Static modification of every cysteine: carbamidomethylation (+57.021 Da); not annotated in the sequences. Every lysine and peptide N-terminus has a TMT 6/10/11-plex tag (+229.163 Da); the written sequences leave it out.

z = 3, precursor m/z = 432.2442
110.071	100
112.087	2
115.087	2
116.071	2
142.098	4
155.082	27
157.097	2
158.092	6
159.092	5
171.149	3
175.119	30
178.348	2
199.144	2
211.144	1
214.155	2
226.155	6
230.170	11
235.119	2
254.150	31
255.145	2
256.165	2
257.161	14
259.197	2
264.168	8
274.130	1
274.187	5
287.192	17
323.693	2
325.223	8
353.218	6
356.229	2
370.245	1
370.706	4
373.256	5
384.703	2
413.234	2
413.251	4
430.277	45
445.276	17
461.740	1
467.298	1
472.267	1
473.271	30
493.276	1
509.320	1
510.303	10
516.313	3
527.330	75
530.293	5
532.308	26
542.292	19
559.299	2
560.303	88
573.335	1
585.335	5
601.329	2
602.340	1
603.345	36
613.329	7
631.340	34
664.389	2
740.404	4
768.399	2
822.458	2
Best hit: GWSAHPGVVR (99%)
Modified residues: only the fixed ones; Formula: C56[13C]4H92N17[15N]O14; Calculated mass: 1293.7145 Da; Precursor error: -2.9 ppm; Matched intensity: 91%; Bond coverage: 9 of 9; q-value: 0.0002; Protein match: Aldehyde dehydrogenase family 16 member A1 (ALDH16A1, Q8IZ83); Location: 92-101; Protein's organism: Homo sapiens; Neutral mass: 1293.711 Da; Order not shown by the fragments: none
Peak annotations: 110.071: imm. H | 112.087: imm. R-NH3 | 155.082: internal PG | 157.097: internal GV | 158.092: y1-NH3 | 159.092: imm. W | 171.149: internal VV-CO | 175.119: y1 | 199.144: internal VV | 230.170: cleaved tag | 235.119: internal HP | 254.150: internal PGV | 256.165: internal GVV | 257.161: y2-NH3 | 259.197: a1 | 264.168: y5^2 | 274.187: y2 | 287.192: b1 | 353.218: internal PGVV | 356.229: y3-NH3 | 373.256: y3 | 384.703: b5^2 | 413.251: y4-NH3 | 430.277: y4 | 445.276: a2 | 461.740: b7^2 | 473.271: b2 | 510.303: y5-NH3 | 527.330: y5 | 532.308: a3 | 542.292: b3-H2O | 560.303: b3 | 603.345: a4 | 613.329: b4-H2O | 631.340: b4 | 664.389: y6 | 740.404: a5 | 768.399: b5 | 822.458: y8

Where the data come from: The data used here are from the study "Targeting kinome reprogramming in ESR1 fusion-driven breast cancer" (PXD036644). Organisms in this study: Homo sapiens and Mus musculus. Recorded for this sample: material: patient-derived xenograft tumor; clinical group: ER-positive breast cancer; fraction: 05. The peptides result from digestion with trypsin. Data were collected with HCD fragmentation on LTQ Orbitrap.